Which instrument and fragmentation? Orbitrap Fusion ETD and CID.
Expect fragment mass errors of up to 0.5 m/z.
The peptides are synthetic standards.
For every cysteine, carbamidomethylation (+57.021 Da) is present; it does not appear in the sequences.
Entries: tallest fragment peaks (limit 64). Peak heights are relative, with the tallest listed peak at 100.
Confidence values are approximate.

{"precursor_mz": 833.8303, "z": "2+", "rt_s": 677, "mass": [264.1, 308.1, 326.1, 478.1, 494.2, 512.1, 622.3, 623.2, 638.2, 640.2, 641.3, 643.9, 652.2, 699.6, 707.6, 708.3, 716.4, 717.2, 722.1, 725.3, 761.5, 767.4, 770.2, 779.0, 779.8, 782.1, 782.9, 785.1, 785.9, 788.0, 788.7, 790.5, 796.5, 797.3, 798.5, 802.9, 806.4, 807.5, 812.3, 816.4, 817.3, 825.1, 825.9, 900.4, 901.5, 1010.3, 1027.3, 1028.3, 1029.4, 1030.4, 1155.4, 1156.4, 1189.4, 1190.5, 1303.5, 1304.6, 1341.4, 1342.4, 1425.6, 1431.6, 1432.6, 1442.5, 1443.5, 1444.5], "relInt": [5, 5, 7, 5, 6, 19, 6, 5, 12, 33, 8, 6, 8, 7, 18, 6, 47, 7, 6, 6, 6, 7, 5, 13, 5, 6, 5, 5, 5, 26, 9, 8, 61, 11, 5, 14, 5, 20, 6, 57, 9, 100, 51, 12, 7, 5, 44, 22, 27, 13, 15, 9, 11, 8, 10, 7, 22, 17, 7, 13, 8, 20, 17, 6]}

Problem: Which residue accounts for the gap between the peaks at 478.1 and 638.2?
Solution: gap=160.1; residue=cysteine (C) with carbamidomethylation; residue mass=160.0

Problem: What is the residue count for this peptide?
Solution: Residues: 14.

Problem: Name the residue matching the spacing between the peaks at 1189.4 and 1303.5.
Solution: That is a gap of 114.1, so it matches asparagine (N) (residue mass 114.0).

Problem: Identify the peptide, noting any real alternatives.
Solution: {"SHTGEKPYECNQCG": "firm"}

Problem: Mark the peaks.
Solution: y4 478.1 | y5 638.2 | y6 767.4 | y8 1027.3 | y9 1155.4 | y11 1341.4 | y12 1442.5 | y13²⁺ 790.5 | b3 326.1 | b5 512.1 | b6 640.2 | b8 900.4 | b9 1029.4 | b10 1189.4 | b11 1303.5 | b11²⁺ 652.2 | b12 1431.6 | b12²⁺ 716.4 | b13²⁺ 796.5 | y8-NH3 1010.3 | y12-NH3 1425.6 | b3-H2O 308.1 | b5-H2O 494.2 | b6-H2O 622.3 | precursor-H2O²⁺ 825.1 | b6 isotope 641.3 | b8 isotope 901.5 | y8 isotope 1028.3 | b9 isotope 1030.4 | y9 isotope 1156.4 | b10 isotope 1190.5 | b11 isotope 1304.6 | y11 isotope 1342.4 | b12 isotope 1432.6 | y12 isotope 1443.5

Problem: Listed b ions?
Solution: b3, b5, b6, b8, b9, b10, b11, b12 and b13.

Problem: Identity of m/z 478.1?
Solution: The ion y4 gives the peak at m/z 478.1; it corresponds to the last 4 residues (NQCG), charge 1+.

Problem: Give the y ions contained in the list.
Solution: y4, y5, y6, y8, y9, y11, y12 and y13.